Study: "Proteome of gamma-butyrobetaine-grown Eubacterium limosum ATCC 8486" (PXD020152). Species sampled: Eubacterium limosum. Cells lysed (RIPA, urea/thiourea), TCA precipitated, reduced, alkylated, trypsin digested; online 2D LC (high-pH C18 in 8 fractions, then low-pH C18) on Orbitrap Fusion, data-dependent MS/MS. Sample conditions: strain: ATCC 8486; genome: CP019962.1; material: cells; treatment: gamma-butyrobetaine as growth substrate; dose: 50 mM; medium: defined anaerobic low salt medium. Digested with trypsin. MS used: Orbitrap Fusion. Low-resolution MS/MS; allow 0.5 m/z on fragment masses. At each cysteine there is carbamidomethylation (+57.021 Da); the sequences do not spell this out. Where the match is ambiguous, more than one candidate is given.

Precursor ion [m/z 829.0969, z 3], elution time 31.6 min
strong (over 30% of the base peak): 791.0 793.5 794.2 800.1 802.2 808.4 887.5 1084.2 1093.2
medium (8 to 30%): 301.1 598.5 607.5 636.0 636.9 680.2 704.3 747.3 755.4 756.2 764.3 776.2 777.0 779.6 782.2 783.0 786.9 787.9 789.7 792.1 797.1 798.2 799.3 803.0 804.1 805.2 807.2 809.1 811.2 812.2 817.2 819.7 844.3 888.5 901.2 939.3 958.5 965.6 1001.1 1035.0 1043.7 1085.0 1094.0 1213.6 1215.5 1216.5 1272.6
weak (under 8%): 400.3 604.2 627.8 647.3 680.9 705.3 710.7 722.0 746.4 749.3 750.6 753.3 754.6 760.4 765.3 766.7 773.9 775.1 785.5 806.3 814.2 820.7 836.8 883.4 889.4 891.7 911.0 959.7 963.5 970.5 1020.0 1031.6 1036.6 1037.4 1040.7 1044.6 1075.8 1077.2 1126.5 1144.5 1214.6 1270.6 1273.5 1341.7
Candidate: GSILDKDGNMLAGPGTAPSVGFVPGK
Posterior probability: 0.99
Alternative assignments: -
Precursor error: +0.2 ppm; Matched intensity: 43%; Bond coverage: 10 of 25; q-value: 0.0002; Neutral mass: 2484.269 Da; Order taken from the database: G1-N9, P14-T16, P18-V20, G21-F22, P24-K26
Peak labels: 1093.2 b23 2+, 793.5 y17 2+, 887.5 y9, 800.1 b17 2+, 791.0 b17-H2O 2+, 1084.2 b23-H2O 2+, 607.5 y13 2+, 301.1 y3, 888.5 y9 iso1, 636.0 y14 2+, 1215.5 b12, 755.4 b16-H2O 2+, 1043.7 b22 2+, 958.5 y10, 1272.6 b13, 1216.5 b12 iso1, 764.3 b16 2+, 1213.6 y13, 1273.5 b13 iso1, 1031.6 b10, 1341.7 y15, 959.7 y10 iso1, 1126.5 b11-H2O, 604.2 y6, 1270.6 y14, 1144.5 b11, 400.3 y4